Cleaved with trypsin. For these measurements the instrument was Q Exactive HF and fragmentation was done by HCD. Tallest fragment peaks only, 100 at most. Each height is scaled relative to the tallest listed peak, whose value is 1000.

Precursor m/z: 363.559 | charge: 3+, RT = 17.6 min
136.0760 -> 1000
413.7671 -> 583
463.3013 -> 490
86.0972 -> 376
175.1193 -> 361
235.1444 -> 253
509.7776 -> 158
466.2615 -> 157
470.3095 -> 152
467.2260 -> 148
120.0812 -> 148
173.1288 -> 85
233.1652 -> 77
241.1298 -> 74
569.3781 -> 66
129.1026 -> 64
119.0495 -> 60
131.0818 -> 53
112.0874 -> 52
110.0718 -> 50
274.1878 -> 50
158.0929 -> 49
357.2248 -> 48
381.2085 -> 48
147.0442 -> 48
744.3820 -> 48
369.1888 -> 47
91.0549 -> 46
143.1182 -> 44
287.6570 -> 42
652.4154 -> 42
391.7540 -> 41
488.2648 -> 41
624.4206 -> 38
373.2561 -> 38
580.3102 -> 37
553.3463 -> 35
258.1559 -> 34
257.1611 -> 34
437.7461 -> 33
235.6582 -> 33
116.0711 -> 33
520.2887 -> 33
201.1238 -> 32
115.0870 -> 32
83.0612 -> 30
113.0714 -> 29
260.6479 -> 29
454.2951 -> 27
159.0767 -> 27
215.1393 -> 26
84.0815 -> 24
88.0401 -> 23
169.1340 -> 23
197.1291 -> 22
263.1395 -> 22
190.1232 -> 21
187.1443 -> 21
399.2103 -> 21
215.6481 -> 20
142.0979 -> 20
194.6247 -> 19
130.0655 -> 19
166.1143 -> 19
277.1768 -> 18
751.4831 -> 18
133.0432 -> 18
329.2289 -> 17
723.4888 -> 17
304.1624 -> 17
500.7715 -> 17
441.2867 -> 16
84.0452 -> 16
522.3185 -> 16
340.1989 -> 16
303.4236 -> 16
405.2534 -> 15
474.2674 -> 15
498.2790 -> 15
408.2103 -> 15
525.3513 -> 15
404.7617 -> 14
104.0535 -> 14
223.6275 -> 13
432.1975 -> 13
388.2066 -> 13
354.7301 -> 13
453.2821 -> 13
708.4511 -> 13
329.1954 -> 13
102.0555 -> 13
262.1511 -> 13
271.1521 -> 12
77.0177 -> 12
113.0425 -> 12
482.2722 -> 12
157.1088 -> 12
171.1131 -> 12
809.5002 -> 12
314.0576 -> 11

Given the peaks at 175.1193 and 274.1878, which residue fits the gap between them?
The interval measures 99.0685 and matches valine (V), residue mass 99.0684.

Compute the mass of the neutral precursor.
Taking the proton mass 1.00728 off the m/z and then multiplying by 3 gives 1087.655 Da.

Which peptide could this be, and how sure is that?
{"YVTRVPVVR": "99%"}

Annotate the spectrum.
mz,ion
136.08,Y immonium
413.77,y7²⁺
463.30,y8²⁺
175.12,y1
235.14,a2
470.31,y4
173.13,internal VT-CO
569.38,y5
112.09,R-NH3 immonium
274.19,y2
158.09,y1-NH3
357.22,internal VTR
373.26,y3
258.16,internal TR
257.16,y2-NH3
235.66,y4²⁺
520.29,b4
201.12,internal VT
260.65,b4²⁺
454.30,y8-H2O²⁺
169.13,internal VP-CO
197.13,internal VP
263.14,b2
405.25,y7-NH3²⁺
404.76,y7-H2O²⁺
354.73,y6-NH3²⁺
453.28,y4-NH3
708.45,y6-NH3
157.11,y1-H2O
809.50,y7-NH3

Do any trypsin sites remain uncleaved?
Yes, 1; the enzyme did not cut after R4.

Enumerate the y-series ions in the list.
y1, y2, y3, y4, y5, y7 and y8.

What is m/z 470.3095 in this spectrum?
m/z 470.3095: y4, the last 4 residues (PVVR), charge 1+.

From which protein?
CBS domain-containing protein (NITINOP_0566, A0A0S4KT14), residues 111 to 119.